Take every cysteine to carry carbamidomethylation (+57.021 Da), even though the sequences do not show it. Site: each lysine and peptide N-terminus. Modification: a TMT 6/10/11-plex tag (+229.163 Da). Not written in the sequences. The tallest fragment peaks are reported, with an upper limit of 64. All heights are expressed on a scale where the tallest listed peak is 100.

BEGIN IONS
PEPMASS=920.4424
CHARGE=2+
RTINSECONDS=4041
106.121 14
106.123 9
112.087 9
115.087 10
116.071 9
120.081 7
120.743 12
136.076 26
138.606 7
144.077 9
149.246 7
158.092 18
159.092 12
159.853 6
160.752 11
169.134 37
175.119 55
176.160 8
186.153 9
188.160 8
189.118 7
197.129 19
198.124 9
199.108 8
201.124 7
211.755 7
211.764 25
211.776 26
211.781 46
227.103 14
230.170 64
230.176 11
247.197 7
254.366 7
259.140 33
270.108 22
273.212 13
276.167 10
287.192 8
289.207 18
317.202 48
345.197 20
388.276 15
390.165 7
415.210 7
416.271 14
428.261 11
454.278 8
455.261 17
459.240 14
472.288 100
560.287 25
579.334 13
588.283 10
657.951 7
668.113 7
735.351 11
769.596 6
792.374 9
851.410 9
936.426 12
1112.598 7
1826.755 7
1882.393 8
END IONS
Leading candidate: DNEFGSGYPGDPVTR
Chance of being right: 0.99
Formula: C77[13C]4H119N20[15N]O28 | Mass error: +3.5 ppm | Explained intensity: 56% | Bond coverage: 9 of 14 | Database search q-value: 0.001 | Source protein: Ribonuclease H2 subunit A (CG13690, Q9VPP5) | Position in protein: 249-263 | Organism: Drosophila melanogaster | Neutral mass: 1838.870 Da
Peak annotations:
112.087	imm(R-NH3)
120.081	imm(F)
136.076	imm(Y)
158.092	y1-NH3
169.134	int. PV-CO
175.119	y1
197.129	int. PV
201.124	int. VT
230.170	tag ion
259.140	y2-NH3
270.108	int. PGD
276.167	y2
317.202	a1
345.197	b1
454.278	y4-H2O
455.261	y4-NH3
459.240	b2
472.288	y4
560.287	a3
588.283	b3
735.351	b4
792.374	b5
936.426	b7

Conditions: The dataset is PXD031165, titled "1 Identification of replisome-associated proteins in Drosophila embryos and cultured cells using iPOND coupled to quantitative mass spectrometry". Organism: Drosophila melanogaster. The sample: material: whole embryos; time: 3-5 h after egg laying (post-MZT); extract: iPOND streptavidin pull-down of EdU-labelled nascent chromatin; multiplexed conditions: EdU pulse and thymidine chase replicates. Proteolytic enzyme: trypsin. The experiment used HCD for fragmentation.